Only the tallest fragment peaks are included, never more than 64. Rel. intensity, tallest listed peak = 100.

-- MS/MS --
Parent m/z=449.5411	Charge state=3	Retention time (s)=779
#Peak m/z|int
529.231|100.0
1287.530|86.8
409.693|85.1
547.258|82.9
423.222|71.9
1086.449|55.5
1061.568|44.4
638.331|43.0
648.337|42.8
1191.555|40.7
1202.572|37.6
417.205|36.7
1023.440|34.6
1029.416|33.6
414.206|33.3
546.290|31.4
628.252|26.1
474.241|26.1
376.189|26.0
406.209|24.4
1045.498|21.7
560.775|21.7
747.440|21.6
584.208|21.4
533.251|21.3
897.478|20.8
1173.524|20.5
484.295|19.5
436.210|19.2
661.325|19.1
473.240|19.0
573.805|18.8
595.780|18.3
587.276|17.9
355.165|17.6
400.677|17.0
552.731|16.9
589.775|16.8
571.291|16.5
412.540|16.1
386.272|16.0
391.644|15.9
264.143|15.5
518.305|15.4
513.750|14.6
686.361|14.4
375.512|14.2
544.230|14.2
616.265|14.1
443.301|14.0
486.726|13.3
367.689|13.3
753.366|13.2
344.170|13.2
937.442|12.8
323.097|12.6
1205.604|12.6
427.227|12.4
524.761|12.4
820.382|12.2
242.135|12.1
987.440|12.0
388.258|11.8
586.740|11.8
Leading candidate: unknown

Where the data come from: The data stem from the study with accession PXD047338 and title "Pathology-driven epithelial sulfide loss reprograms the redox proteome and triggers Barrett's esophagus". Sample from Homo sapiens. Experimental condition: material: esophageal biopsy. Protease used: trypsin. Acquired on timsTOF Pro 2.